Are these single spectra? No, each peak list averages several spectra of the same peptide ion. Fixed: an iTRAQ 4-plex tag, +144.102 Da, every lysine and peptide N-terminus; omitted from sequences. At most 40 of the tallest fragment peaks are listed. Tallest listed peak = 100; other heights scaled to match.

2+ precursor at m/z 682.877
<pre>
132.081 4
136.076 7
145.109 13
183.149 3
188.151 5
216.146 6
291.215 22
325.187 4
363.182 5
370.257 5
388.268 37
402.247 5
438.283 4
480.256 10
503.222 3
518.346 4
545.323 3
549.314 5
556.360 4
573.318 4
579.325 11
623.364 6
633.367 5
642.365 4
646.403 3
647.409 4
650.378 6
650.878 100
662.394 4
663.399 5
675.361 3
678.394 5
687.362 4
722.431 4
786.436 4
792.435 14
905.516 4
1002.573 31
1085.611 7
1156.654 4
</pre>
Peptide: AM(+15.99)PINVVGFTR
Conf.: 99%
Mods: oxidation on M2
Chemical formula: C58[13C]3H101N16[15N]O16S
Explained intensity: 63%
Bond coverage: 7 of 10
Stretches of unproven order: G8-R11
Peak assignments: 145.109 intact tag | 188.151 a1+ | 216.146 b1+ | 325.187 internal-PIN | 363.182 b2+ | 480.256 y4+ | 545.323 a4+ | 573.318 b4+ | 579.325 y5+ | 623.364 b5-CH4SO+ | 650.878 precursor-CH4SO++ | 678.394 y6+ | 687.362 b5+ | 722.431 b6-CH4SO+ | 786.436 b6+ | 792.435 y7+ | 905.516 y8+ | 1002.573 y9+ | 1085.611 y10-CH4SO+

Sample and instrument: Sample: Plasmodium falciparum. Fragmentation type: HCD.